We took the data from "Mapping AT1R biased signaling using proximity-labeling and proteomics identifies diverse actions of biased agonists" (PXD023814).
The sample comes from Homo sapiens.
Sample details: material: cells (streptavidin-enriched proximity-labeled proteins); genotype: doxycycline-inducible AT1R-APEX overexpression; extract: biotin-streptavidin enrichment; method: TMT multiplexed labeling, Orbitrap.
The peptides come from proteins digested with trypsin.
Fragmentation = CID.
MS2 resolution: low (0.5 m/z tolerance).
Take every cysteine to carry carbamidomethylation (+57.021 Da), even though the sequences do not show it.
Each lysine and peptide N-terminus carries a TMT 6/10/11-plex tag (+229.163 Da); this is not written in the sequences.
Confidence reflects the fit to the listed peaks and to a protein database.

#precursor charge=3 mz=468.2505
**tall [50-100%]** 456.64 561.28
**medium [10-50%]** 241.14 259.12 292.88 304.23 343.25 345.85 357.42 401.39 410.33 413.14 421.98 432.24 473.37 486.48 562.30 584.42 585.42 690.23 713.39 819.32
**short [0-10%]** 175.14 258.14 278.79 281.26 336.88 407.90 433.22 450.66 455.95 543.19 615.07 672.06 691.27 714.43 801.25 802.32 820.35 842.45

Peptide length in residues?
Length: 9 residues.

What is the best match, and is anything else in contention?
{"LLQEEEQER": "99%"}

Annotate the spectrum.
m/z 175.14: y1 +R
m/z 304.23: y2 +E
m/z 432.24: y3 +Q
m/z 561.28: y4 +E
m/z 281.26: y4++
m/z 690.23: y5 +E
m/z 345.85: y5++
m/z 819.32: y6 +E
m/z 410.33: y6++
m/z 343.25: b1 +L
m/z 584.42: b3 +LQ
m/z 292.88: b3++
m/z 713.39: b4 +E
m/z 357.42: b4++
m/z 842.45: b5 +E
m/z 421.98: b5++
m/z 486.48: b6++ +E
m/z 615.07: b8++ +QE
m/z 543.19: y4-H2O
m/z 336.88: y5-H2O++
m/z 401.39: y6-H2O++
m/z 433.22: y3 iso1
m/z 562.30: y4 iso1
m/z 585.42: b3 iso1
m/z 691.27: y5 iso1
m/z 714.43: b4 iso1
m/z 820.35: y6 iso1